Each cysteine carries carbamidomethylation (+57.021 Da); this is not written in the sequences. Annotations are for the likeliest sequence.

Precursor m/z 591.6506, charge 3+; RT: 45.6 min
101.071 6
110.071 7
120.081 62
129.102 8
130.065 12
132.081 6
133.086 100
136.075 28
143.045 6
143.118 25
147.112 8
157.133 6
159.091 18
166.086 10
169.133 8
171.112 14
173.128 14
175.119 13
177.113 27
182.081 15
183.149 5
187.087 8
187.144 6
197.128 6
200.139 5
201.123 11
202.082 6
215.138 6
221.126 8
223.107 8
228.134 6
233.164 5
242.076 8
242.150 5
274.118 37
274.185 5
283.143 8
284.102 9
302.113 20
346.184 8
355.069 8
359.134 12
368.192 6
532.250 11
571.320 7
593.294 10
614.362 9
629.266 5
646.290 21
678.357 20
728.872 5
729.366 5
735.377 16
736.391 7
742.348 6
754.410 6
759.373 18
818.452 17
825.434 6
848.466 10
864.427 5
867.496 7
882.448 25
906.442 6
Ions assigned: 175.119: y1+, 346.184: y3+, 532.250: y5+, 646.290: y6+, 759.373: y7+, 906.442: y8+, 197.128: b2+, 754.410: b7+, 867.496: b8+, 629.266: y6-NH3+, 742.348: y7-NH3+, 736.391: b7-H2O+, 169.133: a2+, 101.071: Imm-Q, 120.081: Imm-F
Possible peptides:
- PVTLQTNLFLNGEGNR	almost certain, 99%
Molecular formula: C77H125N23O25; Error: +4.7 ppm; Intensity explained: 23%; Backbone bonds with an ion: 8 of 15

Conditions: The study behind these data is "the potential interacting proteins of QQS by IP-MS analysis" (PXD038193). The analysed material came from Arabidopsis thaliana. Recorded for this sample: material: anthers; time: flower stage 12-15; genotype: QQS overexpression (35S:QQS-Flag); extract: anti-FLAG immunoprecipitation. The digestion used trypsin. Instrument: LTQ; fragmentation: HCD.